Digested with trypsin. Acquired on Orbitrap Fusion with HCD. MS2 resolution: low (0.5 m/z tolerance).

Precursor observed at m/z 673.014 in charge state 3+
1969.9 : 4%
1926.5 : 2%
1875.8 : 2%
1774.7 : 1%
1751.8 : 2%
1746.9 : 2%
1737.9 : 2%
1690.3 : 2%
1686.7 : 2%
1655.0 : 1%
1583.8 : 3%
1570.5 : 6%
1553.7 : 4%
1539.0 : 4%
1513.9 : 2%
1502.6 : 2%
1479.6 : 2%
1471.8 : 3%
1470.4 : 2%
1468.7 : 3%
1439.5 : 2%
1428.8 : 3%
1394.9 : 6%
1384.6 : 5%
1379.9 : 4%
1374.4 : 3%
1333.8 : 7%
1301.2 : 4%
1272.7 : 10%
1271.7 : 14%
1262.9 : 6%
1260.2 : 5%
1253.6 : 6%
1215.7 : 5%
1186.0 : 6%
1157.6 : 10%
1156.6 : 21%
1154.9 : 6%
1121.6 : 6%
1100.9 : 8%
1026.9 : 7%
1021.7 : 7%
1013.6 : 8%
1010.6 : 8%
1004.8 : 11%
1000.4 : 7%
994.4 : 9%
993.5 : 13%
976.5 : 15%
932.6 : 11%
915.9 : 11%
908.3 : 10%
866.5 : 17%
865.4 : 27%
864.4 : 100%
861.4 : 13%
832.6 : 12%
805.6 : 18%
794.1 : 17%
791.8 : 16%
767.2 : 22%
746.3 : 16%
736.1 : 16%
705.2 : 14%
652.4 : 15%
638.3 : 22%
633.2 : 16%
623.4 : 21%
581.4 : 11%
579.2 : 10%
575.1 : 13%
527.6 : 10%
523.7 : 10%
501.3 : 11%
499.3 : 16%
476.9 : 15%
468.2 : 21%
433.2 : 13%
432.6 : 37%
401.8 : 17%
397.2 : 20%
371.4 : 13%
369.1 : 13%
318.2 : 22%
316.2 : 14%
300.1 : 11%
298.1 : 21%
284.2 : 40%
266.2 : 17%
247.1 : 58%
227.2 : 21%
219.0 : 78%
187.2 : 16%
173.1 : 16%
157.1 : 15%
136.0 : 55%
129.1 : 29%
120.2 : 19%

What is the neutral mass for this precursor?
That works out to 2016.020 Da: (m/z − 1.00728) × 3.

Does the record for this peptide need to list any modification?
None to report.

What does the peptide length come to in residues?
The peptide is 18 residues long.

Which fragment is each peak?
y2 +HK 284.2, y3 +I 397.2, y4 +A 468.2, y6 +AV 638.3, y8 +PE 864.4, y8++ 432.6, y9 +E 993.5, y10 +Y 1156.6, y10++ 579.2, y11 +D 1271.7, y12 +L 1384.6, y13 +S 1471.8, y14++ +D 794.1, b2 +VF 247.1, b3 +A 318.2, b6 +IDS 633.2, b7 +L 746.3, b8 +D 861.4, y1-H2O 129.1, y2-H2O 266.2, y9-NH3 976.5, y11-H2O 1253.6, b3-H2O 300.1, a2 219.0, immonium F 120.2, immonium Y 136.0, y8 isotope 865.4, y9 isotope 994.4, y10 isotope 1157.6, y11 isotope 1272.7

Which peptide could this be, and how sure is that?
VFAIDSLDYEPEAVAIHK
Match probability: 0.99
Lower-ranked matches: none found

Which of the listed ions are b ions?
b2, b3, b6, b7 and b8.

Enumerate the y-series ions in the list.
y2, y3, y4, y6, y8, y9, y10, y11, y12, y13 and y14.

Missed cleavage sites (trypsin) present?
Zero.